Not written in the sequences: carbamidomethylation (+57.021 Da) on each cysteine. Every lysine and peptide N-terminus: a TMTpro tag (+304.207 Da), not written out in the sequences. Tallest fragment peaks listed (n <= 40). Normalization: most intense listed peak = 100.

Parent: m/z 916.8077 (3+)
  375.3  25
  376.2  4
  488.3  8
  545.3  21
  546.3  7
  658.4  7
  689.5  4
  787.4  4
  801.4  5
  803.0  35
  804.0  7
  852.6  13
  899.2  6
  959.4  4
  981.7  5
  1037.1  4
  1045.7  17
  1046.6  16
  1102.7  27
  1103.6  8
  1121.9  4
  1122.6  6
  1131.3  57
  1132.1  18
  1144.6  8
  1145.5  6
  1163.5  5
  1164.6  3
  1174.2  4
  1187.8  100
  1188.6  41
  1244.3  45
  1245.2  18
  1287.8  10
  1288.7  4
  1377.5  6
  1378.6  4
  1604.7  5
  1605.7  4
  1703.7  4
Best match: TYTMGTGFDVNIVEEELGIISR (prob. 0.99)
Chemical formula: C115[13C]7H195N27[15N]2O40S
Monoisotopic mass: 2747.4012 Da
Mass error: +0.0 ppm
Intensity explained: 74%
Cleavages seen: 12 of 21
Precursor neutral mass: 2747.401 Da
Residues whose order the peaks leave open: T1-M4, G5-T6, G7-V10, N11-I12
Fragment matches:
  375.3  25 y3
  376.2  4 y3 iso1
  488.3  8 y4
  545.3  21 y5
  546.3  7 y5 iso1
  658.4  7 y6
  689.5  4 unassigned
  787.4  4 y7
  801.4  5 b4
  803.0  35 b12^2+
  804.0  7 unassigned
  852.6  13 b13^2+
  899.2  6 unassigned
  959.4  4 b6
  981.7  5 b15^2+
  1037.1  4 b16-H2O^2+
  1045.7  17 b16^2+ or y9
  1046.6  16 unassigned
  1102.7  27 b17^2+
  1103.6  8 unassigned
  1121.9  4 unassigned
  1122.6  6 unassigned
  1131.3  57 b18^2+
  1132.1  18 unassigned
  1144.6  8 y10
  1145.5  6 unassigned
  1163.5  5 unassigned
  1164.6  3 unassigned
  1174.2  4 unassigned
  1187.8  100 b19^2+
  1188.6  41 unassigned
  1244.3  45 b20^2+
  1245.2  18 unassigned
  1287.8  10 b21^2+
  1288.7  4 unassigned
  1377.5  6 b10
  1378.6  4 b10 iso1
  1604.7  5 b12
  1605.7  4 b12 iso1
  1703.7  4 b13

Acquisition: Organism of origin: Homo sapiens. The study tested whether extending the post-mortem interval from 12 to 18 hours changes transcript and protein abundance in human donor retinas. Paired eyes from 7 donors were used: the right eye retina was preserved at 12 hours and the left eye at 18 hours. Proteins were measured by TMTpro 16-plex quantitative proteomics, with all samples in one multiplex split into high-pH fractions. Experimental condition: material: retina (macular punch inferior to fovea); mixed in multiplex: post-mortem interval 12 h and 18 h, 7 donors; fraction: high pH fraction 24% acetonitrile. Enzyme: trypsin. Instrument: Orbitrap Eclipse, CID. Fragments were measured at unit resolution, so match them within 0.5 m/z.